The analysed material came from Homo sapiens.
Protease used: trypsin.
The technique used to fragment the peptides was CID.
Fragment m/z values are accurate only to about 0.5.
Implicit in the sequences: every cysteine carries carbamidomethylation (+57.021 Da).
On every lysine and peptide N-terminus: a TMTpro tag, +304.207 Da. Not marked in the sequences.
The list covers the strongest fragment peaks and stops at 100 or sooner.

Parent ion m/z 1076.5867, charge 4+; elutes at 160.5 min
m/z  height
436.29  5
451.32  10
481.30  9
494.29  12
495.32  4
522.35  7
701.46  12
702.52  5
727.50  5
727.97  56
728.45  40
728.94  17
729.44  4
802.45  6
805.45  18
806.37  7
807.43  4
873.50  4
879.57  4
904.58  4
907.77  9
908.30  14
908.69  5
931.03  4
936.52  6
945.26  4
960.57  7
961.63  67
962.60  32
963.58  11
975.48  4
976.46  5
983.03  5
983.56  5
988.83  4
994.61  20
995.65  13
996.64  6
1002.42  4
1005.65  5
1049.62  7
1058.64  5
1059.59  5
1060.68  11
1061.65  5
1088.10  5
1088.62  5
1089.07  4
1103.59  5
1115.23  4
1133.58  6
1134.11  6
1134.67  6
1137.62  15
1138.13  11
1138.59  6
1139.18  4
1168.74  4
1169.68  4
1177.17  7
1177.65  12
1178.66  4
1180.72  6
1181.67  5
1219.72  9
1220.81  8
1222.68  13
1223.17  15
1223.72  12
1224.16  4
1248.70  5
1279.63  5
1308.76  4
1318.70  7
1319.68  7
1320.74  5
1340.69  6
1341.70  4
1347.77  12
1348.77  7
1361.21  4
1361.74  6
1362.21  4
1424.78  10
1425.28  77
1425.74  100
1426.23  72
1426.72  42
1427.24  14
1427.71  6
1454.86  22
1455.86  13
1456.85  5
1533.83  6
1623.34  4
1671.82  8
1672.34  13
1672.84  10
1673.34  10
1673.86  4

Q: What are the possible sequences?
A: SIQFVDWCPTGFKVGINYQPPTVVPGGDLAK (99%)

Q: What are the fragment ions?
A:
y1	451.32
y7^2	481.30
y2	522.35
y12^2	727.97
b5	879.57
y7	961.63
y7 iso1	962.60
b6	994.61
b6 iso1	995.65
y8	1060.68
y8 iso1	1061.65
b14^2	1137.62
b7	1180.72
b7 iso1	1181.67
b16^2	1222.68
b8	1340.69
b8 iso1	1341.70
b19^2	1425.74
y12	1454.86
y12 iso1	1455.86
b24^2	1672.34

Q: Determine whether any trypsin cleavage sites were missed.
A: 1, after K13.

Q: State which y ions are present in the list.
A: y1, y2, y7, y8 and y12.

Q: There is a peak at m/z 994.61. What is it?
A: The ion b6 accounts for m/z 994.61: the first 6 residues (SIQFVD), charge 1+.